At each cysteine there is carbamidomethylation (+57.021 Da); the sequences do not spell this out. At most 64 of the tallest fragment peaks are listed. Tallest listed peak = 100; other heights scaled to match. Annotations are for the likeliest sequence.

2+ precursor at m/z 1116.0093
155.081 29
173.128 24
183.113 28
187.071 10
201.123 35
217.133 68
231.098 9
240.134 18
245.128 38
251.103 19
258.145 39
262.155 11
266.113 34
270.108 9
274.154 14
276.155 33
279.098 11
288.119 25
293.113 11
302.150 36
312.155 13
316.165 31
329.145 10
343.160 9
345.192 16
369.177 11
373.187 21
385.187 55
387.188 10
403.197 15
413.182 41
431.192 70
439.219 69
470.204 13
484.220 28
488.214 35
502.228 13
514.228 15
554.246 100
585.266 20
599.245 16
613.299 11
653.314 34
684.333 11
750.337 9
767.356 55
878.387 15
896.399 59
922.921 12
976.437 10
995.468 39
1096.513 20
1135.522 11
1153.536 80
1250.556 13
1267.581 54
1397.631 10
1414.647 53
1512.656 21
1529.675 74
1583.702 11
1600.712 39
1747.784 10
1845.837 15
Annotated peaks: 276.155: y2 +EK, 439.219: y3 +Y, 554.246: y4 +D, 653.314: y5 +V, 767.356: y6 +N, 896.399: y7 +E, 995.468: y8 +V, 1096.513: y9 +T, 1153.536: y10 +G, 1267.581: y11 +N, 1414.647: y12 +F, 1529.675: y13 +D, 1600.712: y14 +A, 1747.784: y15 +F, 922.921: y16^2 +P, 201.123: b2 +VT, 387.188: b4 +EG, 258.145: y2-H2O, 750.337: y6-NH3, 878.387: y7-H2O, 1250.556: y11-NH3, 1397.631: y12-NH3, 1512.656: y13-NH3, 183.113: b2-H2O, 312.155: b3-H2O, 369.177: b4-H2O, 613.299: b6-H2O, 684.333: b7-H2O, 173.128: a2, 155.081: int. GP, 187.071: int. EG, 217.133: int. PF-CO, 231.098: int. TE, 245.128: int. PF, 251.103: int. DY-CO, 270.108: int. TEG-H2O, 279.098: int. DY, 288.119: int. TEG, 293.113: int. YE, 302.150: int. GPF, 316.165: int. PFA, 329.145: int. NVD, 343.160: int. VEN, 373.187: int. GPFA, 431.192: int. EGPF
Putative peptide: VTEGPFADFNGTVENVDYEK, 0.99
Mods: none
Calculated monoisotopic mass: 2230.0066 Da
Precursor error: -1.1 ppm
Explained intensity: 78%
Bond coverage: 16 of 19
Species: Aliivibrio salmonicida
Measured neutral mass: 2230.004 Da
Residues the ladder does not order: V1-T2, E3-G4, E19-K20

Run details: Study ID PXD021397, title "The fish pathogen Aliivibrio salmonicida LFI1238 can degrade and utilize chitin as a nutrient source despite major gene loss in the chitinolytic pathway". The sample was sourced from Aliivibrio salmonicida LFI1238. Experimental condition: strain: LFI1238; medium: minimal medium with 1% beta-chitin as sole carbon source; time: mid-exponential phase. The enzyme used for digestion was trypsin. For these measurements the instrument was Q Exactive and fragmentation was done by HCD.